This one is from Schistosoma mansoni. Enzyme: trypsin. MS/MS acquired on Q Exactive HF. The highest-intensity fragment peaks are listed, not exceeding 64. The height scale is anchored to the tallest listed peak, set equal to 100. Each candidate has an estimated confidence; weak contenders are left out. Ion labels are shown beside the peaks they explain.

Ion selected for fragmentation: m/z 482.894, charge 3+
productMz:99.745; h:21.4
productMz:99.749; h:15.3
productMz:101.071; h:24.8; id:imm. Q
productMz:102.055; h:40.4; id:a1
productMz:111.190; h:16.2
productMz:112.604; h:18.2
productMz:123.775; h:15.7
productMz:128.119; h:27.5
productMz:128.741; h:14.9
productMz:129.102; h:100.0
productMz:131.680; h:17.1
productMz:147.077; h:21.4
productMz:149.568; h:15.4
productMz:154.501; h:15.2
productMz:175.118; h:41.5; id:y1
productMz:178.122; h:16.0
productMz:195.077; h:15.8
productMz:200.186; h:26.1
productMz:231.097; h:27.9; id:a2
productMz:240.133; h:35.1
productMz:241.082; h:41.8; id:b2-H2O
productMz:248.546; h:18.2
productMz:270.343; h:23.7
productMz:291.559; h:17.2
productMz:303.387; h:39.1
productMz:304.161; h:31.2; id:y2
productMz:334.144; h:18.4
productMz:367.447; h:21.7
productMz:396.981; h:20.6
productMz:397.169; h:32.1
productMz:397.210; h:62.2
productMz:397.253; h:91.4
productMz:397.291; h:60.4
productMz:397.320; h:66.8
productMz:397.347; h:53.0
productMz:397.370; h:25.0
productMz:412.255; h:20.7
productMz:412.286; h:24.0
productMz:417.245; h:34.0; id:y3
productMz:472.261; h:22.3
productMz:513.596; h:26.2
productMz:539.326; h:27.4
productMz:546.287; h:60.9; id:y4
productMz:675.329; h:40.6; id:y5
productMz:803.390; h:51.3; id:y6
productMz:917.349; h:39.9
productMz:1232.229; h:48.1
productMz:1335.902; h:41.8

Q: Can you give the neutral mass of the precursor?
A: (m/z − 1.00728) × 3 = 1445.660 Da.

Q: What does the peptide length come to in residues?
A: A total of 11 residues.

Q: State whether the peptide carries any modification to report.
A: The answer is no.

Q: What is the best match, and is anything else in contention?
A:
  EEQEKQEEIER	near certain

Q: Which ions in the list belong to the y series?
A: y1, y2, y3, y4, y5 and y6.

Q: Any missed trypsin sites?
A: 1, namely after K5.

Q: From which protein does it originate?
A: Ubx6(Yeast)-related (G4VBJ2), residues 126 to 136.